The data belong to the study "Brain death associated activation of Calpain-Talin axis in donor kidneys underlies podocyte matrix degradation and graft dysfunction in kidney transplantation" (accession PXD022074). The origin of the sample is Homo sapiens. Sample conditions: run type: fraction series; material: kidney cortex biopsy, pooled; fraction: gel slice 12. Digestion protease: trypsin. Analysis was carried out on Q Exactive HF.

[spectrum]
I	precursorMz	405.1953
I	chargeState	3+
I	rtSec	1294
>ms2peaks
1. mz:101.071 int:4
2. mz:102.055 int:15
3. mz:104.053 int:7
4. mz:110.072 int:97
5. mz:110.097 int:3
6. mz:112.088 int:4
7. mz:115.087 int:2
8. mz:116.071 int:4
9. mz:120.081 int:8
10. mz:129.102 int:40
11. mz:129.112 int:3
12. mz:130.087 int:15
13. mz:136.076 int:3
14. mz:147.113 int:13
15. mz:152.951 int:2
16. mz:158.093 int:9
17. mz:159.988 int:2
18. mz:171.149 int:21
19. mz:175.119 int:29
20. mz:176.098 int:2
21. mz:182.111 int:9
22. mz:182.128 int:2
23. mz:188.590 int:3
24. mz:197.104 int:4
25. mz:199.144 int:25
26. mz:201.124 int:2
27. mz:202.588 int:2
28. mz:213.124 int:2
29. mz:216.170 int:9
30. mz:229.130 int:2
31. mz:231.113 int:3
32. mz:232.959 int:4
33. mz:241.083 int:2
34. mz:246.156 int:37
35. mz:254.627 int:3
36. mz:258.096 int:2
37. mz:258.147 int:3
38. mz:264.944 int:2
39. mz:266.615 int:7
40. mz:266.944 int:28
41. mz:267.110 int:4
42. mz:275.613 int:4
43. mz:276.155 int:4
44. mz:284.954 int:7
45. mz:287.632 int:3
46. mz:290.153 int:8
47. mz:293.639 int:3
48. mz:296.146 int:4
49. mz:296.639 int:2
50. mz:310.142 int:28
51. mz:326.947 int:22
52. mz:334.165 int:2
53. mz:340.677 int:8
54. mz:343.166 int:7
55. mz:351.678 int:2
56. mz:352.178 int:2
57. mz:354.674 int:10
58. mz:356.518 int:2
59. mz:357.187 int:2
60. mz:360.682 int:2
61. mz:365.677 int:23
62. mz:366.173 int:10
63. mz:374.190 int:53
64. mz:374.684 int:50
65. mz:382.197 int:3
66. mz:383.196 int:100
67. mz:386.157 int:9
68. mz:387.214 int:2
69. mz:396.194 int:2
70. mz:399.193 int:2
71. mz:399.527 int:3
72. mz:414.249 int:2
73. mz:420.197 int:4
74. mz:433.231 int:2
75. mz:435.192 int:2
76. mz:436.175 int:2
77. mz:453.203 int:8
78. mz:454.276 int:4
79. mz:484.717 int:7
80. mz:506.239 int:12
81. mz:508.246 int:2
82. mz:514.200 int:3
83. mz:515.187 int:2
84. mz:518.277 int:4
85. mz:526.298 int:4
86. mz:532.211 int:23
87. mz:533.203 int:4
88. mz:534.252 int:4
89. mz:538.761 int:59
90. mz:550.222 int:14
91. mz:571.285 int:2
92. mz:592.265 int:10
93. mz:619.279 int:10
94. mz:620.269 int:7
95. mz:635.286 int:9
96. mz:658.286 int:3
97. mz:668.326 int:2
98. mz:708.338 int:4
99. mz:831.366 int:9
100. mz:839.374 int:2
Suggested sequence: HGRVEEMEAR (0.99)
Monoisotopic mass: 1212.5670 Da; Precursor mass error: -2.4 ppm; Share of listed intensity explained: 32%; Species: Homo sapiens; Measured neutral mass: 1212.564 Da
Explained peaks: 102.055 immonium E | 104.053 immonium M | 110.072 immonium H | 112.088 immonium R-NH3 | 129.112 immonium R | 158.093 y1-NH3 | 175.119 y1 | 176.098 b3++ | 229.130 y2-NH3 | 246.156 y2 | 290.153 b5++ | 334.165 b3-NH3 | 354.674 b6++ | 357.187 y3-H2O | 399.193 precursor-H2O+++ | 399.527 precursor-NH3+++ | 420.197 b7++ | 433.231 b4-NH3 | 484.717 b8++ | 506.239 y4 | 538.761 y9++ | 635.286 y5 | 708.338 b6 | 839.374 b7